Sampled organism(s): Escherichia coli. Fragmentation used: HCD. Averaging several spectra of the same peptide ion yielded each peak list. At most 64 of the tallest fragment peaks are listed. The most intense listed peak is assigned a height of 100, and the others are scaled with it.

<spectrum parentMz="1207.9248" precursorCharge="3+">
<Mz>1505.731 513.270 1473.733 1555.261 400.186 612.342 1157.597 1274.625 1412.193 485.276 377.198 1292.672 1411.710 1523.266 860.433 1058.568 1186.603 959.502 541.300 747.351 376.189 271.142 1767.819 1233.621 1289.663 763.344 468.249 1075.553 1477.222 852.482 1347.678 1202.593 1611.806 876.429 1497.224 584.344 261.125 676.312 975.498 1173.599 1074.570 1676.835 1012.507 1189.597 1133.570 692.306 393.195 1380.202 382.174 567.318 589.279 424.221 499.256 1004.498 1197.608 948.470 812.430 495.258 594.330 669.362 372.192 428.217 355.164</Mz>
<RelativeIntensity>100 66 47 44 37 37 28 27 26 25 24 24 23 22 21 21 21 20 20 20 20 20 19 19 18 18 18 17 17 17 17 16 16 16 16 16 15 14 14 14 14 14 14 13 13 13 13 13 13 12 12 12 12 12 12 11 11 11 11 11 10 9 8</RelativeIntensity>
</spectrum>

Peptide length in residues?
Length: 34 residues.

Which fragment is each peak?
y3: 377.20
y5: 589.28
y6: 676.31
y7: 747.35
y8: 860.43
y9: 959.50
y10: 1058.57
y11: 1173.60
y16: 1767.82
y17^2: 948.47
y18^2: 1012.51
y21^2: 1197.61
y23^2: 1289.66
y25^2: 1411.71
y26^2: 1477.22
y27^2: 1505.73
y28^2: 1555.26
y29^2: 1611.81
b4: 271.14
b5: 400.19
b6: 513.27
b7: 612.34
b8: 669.36
b28^2: 1473.73
y27-NH3^2: 1497.22
y28-CH4SO^2: 1523.27
b5-H2O: 382.17
b6-H2O: 495.26
b7-H2O: 594.33
a5: 372.19
a6: 485.28
a7: 584.34
prec-CH4SO^3: 1186.60
y25^2 M+1: 1412.19

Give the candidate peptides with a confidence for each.
AAGAELVGMEDLAEQIKKGEM[Oxidation]NFDVVIASPDAMR
Estimated confidence: 95%
Also possible: none close

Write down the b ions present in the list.
b4, b5, b6, b7, b8 and b28.

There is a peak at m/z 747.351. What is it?
The signal at m/z 747.351 corresponds to y7, namely the last 7 residues (ASPDAMR), charge 1+.

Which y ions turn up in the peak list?
y3, y5, y6, y7, y8, y9, y10, y11, y16, y17, y18, y21, y23, y25, y26, y27, y28 and y29.